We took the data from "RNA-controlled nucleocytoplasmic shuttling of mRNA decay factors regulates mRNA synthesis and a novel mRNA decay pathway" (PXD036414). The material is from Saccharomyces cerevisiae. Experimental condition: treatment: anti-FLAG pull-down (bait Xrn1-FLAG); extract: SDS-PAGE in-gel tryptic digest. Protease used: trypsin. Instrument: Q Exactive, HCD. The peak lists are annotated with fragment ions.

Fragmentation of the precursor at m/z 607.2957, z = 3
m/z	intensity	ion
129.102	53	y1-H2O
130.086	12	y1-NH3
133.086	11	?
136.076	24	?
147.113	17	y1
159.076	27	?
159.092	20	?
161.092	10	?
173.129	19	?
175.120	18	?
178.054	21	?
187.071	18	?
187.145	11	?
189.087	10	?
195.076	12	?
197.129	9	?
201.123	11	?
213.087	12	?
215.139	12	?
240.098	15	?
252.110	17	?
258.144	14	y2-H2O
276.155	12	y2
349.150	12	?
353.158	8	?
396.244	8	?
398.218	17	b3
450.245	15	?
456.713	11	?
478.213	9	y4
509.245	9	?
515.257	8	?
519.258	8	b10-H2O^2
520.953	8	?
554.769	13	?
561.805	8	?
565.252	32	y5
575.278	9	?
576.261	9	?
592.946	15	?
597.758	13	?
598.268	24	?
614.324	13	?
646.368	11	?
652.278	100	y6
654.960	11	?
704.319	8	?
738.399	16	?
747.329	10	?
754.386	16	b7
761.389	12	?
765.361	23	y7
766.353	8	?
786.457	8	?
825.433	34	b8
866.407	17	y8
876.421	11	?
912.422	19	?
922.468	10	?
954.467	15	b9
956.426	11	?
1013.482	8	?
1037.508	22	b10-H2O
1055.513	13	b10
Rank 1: LFHPTSAAETLSSSDEK (confidence 0.99)
Modifications: none; Precursor error: +0.9 ppm; Cleavages seen: 10 of 16; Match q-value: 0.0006; Protein's organism: Saccharomyces cerevisiae